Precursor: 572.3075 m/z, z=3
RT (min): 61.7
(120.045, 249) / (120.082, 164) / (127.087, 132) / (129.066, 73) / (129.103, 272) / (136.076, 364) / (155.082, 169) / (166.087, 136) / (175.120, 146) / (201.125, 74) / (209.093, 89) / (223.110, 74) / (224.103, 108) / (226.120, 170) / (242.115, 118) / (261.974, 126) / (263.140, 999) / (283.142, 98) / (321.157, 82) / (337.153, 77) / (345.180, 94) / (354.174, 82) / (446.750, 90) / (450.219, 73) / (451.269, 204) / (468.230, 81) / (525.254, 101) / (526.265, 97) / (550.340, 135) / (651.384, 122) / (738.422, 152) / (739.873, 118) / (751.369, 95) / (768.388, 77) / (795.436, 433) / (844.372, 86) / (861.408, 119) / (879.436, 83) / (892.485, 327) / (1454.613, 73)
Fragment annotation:
136.076: imm. Y
175.120: y1
224.103: internal PGS-H2O
242.115: internal PGS
321.157: y2-NH3
345.180: b3
446.750: y8(2+)
451.269: y3
550.340: y4
651.384: y5
738.422: y6
795.436: y7
892.485: y8
Leading candidate: TDKTIYTPGSTVLYR (prob. 0.99)
Elemental formula: C77H123N19O25
Precursor error: +4.0 ppm
Matched intensity: 37%
Neutral mass: 1713.901 Da
Peptide ends: one end was not made by the enzyme

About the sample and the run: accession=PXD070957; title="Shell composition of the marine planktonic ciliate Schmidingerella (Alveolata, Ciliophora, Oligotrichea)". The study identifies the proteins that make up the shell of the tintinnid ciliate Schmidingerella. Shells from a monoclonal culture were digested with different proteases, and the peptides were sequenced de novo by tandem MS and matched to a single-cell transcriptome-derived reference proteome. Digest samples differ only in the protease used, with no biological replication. Recorded for this sample: organism: Schmidingerella; strain: SPMC 176; material: shells; medium: artificial seawater with f/2 medium, fed Heterocapsa triquetra and Isochrysis galbana; extract: proteinase K then trypsin digest. Proteolytic enzyme: trypsin. Spectra were recorded on Q Exactive using HCD fragmentation.